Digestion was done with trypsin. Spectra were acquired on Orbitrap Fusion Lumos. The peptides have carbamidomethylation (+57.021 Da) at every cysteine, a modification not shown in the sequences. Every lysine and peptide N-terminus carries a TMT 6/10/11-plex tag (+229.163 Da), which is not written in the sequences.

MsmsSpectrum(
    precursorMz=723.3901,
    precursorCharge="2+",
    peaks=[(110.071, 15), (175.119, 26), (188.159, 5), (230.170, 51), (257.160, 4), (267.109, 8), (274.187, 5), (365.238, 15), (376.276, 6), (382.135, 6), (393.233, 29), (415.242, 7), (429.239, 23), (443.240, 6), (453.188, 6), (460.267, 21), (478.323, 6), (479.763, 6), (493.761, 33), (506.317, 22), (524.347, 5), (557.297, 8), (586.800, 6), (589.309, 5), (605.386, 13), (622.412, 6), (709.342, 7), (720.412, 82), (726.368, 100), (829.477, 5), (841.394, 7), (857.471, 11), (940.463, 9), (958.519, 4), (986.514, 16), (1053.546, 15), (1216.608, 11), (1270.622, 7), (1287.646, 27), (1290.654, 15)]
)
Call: YLVDHEWVR
Match confidence: confident
Mods: only the fixed ones
Chemical formula: C65[13C]4H101N16[15N]O17
Calculated mass: 1444.7666 Da
Mass error: -0.7 ppm
Observed mass: 1444.766 Da
What each peak is:
  726.37 y5+
  720.41 b4+
  230.17 intact tag
  493.76 b6++
  393.23 b1+
  175.12 y1+
  429.24 b5++
  506.32 b2+
  460.27 y3+
  986.51 b6+
  1053.55 y8+
  110.07 immonium H
  365.24 a1+
  605.39 b3+
  857.47 b5+
  940.46 y7+
  267.11 int. HE
  841.39 y6+
  709.34 y5-NH3+
  478.32 a2+
  382.14 int. DHE
  443.24 y3-NH3+
  453.19 int. HEW
  586.80 b7++
  589.31 y4+
  829.48 a5+
  274.19 y2+
  257.16 y2-NH3+
  958.52 a6+